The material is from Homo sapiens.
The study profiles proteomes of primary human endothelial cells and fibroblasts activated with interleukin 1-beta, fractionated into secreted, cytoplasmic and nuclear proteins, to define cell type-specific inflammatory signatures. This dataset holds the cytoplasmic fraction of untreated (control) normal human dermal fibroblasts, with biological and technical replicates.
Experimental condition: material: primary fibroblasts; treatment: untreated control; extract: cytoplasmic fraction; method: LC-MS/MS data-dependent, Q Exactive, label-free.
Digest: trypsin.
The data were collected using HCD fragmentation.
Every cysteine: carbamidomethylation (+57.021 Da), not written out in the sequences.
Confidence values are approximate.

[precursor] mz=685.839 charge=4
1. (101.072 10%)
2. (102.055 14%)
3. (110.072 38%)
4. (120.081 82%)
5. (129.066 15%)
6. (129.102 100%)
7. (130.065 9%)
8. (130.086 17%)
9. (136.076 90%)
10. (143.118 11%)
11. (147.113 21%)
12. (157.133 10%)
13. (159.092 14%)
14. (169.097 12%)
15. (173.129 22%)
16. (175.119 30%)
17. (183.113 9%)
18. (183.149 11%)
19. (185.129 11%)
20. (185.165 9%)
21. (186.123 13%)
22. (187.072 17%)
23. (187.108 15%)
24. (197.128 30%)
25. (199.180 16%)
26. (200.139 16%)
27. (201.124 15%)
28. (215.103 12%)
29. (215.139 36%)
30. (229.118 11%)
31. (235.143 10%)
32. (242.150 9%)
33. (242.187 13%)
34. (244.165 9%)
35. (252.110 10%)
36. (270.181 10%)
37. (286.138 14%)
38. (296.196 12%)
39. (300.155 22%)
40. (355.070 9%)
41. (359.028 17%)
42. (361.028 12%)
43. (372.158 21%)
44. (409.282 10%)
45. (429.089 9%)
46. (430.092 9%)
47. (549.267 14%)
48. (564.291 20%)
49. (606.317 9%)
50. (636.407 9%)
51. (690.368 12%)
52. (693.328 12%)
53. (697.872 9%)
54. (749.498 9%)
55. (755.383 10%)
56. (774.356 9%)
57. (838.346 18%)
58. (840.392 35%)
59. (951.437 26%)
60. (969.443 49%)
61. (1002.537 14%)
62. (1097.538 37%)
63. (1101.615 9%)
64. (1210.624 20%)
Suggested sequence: EIM(+15.99)SQHNIYVDALLKEFEQFNR 90%
Molecular formula: C122H186N32O38S | Protein match: Syndetin (VPS50, Q96JG6) | Organism: Homo sapiens | Measured neutral mass: 2739.327 Da
What each peak is:
ion	m/z
Imm-Q	101.072
a1	102.055
Imm-H	110.072
Imm-F	120.081
Imm-Y	136.076
int. AL-CO	157.133
y1	175.119
int. AL	185.129
int. DA	187.072
int. VD-CO	187.108
int. VD	215.103
a2	215.139
int. LK	242.187
int. HN	252.110
int. VDA	286.138
int. DAL	300.155
b3-H2O	372.158
y8 2+	549.267
y4	564.291
y5	693.328
y11 2+	697.872
y12 2+	755.383
b7-H2O	838.346
y6	840.392
b8-H2O	951.437
b8	969.443
y8	1097.538
y9	1210.624